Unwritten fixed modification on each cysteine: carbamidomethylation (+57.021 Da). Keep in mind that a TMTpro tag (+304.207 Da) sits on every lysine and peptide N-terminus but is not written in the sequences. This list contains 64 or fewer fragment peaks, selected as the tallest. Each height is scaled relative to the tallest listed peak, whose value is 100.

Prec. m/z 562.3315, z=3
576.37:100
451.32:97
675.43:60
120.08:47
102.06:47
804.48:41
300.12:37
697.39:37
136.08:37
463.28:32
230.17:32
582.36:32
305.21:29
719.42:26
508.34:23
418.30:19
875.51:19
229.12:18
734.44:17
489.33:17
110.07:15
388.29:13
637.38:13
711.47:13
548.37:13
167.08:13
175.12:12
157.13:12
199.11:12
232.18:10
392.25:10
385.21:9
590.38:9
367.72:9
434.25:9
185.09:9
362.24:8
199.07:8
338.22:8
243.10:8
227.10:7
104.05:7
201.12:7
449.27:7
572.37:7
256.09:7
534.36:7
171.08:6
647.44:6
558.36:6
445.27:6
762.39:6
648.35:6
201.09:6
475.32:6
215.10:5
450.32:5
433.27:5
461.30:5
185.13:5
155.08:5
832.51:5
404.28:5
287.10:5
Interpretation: GTLVEAIDMK (prob. 99%)
Chemical formula: C62[13C]14H131N13[15N]4O22S | Calculated mass: 1683.9726 Da | Error: +0.0 ppm | Share of listed intensity explained: 52% | Cleavages seen: 9 of 9 | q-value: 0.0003 | Measured neutral mass: 1683.973 Da
Ions assigned: {"E immonium": 102.06, "M immonium": 104.05, "internal-AI-CO": 157.13, "internal-AI": 185.13, "internal-EA": 201.09, "internal-VE-CO": 201.12, "internal-VE": 229.12, "cleaved tag": 305.21, "b1": 362.24, "b2-H2O": 445.27, "y1": 451.32, "b2": 463.28, "a3": 548.37, "b3-H2O": 558.36, "b3": 576.37, "y2": 582.36, "a4": 647.44, "b4": 675.43, "y3": 697.39, "b5": 804.48, "b6": 875.51}
Further peaks fit a co-eluting peptide: LATELGDNVPSLPEGK [z=4] - b2 489.33, y2 508.34, b3 590.38, y3 637.38, b4 719.42, y4 734.44, b5 832.51

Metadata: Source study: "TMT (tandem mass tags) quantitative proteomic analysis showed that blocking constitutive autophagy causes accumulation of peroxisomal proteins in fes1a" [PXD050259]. Organism of origin: Arabidopsis thaliana. Sample conditions: material: seedlings; medium: MS solid medium. The proteins underwent trypsin digestion. Instrument: Q Exactive HF (fragmentation by HCD).